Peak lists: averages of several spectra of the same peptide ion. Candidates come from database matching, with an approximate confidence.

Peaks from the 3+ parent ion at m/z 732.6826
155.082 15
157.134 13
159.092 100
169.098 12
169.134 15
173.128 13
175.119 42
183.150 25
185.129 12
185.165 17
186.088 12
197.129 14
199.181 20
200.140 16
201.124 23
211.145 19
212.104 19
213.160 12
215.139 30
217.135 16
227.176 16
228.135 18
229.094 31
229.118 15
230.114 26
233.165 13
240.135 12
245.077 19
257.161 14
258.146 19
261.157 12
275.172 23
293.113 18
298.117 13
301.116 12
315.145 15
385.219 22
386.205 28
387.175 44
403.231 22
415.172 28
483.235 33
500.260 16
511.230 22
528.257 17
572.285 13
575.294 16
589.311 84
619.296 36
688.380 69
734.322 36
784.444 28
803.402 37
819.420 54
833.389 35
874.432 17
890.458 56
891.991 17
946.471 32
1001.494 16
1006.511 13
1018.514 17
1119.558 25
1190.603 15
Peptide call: GGNWIYEWATQAMVWQQK
Estimated confidence: 99%
PTMs: none
Molecular formula: C102H142N26O27S
Share of listed intensity explained: 52%
Bond coverage: 12 of 17
Protein match: Esterase FrsA (frsA, P04335)
Protein positions: 94-111
Fragment assignments: 159.09 -> immonium W, 212.10 -> TQ-H2O internal, 229.09 -> b3, 230.11 -> TQ internal, 257.16 -> y2-H2O, 258.15 -> y2-NH3, 275.17 -> y2, 293.11 -> YE internal, 315.15 -> WQ internal, 385.22 -> y3-H2O, 386.21 -> y3-NH3, 387.18 -> a4, 403.23 -> y3, 415.17 -> b4, 500.26 -> a5, 511.23 -> b5-NH3, 528.26 -> b5, 572.29 -> y4-NH3, 589.31 -> y4, 688.38 -> y5, 819.42 -> y6, 890.46 -> y7, 1001.49 -> y8-NH3, 1018.51 -> y8, 1119.56 -> y9, 1190.60 -> y10

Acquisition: Species: Escherichia coli. Frag. method: HCD.